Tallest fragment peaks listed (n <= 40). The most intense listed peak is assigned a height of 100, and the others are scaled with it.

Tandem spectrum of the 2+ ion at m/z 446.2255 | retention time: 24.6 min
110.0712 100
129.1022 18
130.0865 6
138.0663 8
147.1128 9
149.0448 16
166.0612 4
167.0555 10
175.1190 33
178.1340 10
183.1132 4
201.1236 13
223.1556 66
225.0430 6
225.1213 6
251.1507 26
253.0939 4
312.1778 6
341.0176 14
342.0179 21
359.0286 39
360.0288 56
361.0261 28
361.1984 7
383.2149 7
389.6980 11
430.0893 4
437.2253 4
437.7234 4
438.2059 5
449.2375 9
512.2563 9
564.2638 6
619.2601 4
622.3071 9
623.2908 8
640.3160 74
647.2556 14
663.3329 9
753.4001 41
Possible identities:
1) EVVDHHR (good)
Mods: none
Explained intensity: 24%
Observed mass: 890.436 Da
Specificity: one end was not made by the enzyme
Residues the ladder does not order: E1-V2
Ions assigned: 110.0712: imm. H | 175.1190: y1 | 201.1236: a2 | 312.1778: y2 | 449.2375: y3 | 564.2638: y4 | 663.3329: y5

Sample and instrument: Digestion protease: trypsin. MS2 spectra: HCD, acquired on Orbitrap Exploris 480.